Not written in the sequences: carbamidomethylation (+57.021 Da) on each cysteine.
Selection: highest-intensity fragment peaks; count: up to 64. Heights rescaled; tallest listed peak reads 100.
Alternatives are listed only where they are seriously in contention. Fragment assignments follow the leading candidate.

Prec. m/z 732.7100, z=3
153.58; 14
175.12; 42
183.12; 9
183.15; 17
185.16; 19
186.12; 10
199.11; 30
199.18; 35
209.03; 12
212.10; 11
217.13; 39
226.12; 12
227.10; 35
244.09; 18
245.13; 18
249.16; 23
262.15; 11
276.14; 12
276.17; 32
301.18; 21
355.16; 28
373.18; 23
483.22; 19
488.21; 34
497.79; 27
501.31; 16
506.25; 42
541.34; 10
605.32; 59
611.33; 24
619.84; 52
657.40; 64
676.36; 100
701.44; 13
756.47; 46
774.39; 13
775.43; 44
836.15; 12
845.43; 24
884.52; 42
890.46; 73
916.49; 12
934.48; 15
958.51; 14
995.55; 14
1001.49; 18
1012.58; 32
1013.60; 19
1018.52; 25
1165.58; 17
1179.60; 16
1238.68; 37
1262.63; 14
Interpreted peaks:
175.12: y(1)
276.17: y(2)
506.25: y(4)
605.32: y(5)
676.36: y(6)
775.43: y(7)
890.46: y(8)
1018.52: y(9)
1165.58: y(10)
1262.63: y(11)
1001.49: y(9)-NH3
916.49: b(9)-H2O
373.18: internal PFQ
488.21: internal PFQD
Best hit: IKQTFASASPFQDVAVTETR [0.99]
Calculated monoisotopic mass: 2195.1222 Da | Explained intensity: 38% | Neutral mass: 2195.108 Da

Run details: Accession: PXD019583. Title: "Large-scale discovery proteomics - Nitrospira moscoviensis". The biological source of the sample is Nitrospira moscoviensis. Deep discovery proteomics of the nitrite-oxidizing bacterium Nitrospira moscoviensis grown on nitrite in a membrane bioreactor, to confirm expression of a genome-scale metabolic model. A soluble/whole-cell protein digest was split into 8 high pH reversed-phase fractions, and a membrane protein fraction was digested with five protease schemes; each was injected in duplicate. The sample: run type: fraction series; strain: M-1; genome: NZ_CP011801.1; material: cells; medium: NOB mineral salts medium with nitrite; setting: membrane bioreactor, steady state; extract: soluble protein fraction, high pH reversed-phase fractionated; fraction: high pH fraction 6. Proteolysis: trypsin. MS used: Q Exactive.